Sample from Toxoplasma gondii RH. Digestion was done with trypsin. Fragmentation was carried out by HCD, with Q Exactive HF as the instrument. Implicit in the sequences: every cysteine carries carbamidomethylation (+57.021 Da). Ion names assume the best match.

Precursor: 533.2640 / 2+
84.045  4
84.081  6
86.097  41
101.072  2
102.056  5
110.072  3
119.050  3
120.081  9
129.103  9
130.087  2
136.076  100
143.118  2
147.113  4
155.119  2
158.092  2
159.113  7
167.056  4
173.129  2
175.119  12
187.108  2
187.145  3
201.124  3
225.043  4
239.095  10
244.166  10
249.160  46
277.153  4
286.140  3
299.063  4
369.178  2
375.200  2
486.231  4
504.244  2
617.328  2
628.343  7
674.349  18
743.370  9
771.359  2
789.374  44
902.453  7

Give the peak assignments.
175.12 = y1; 375.20 = y3; 504.24 = y4; 617.33 = y5; 674.35 = y6; 789.37 = y7; 902.45 = y8; 277.15 = b2; 158.09 = y1-NH3; 486.23 = y4-H2O; 771.36 = y7-H2O; 249.16 = a2; 286.14 = internal LDG; 84.05 = immonium E-H2O; 86.10 = immonium L/I; 102.06 = immonium E; 136.08 = immonium Y

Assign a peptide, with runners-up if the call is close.
YLDGLT[Formyl]AER 90%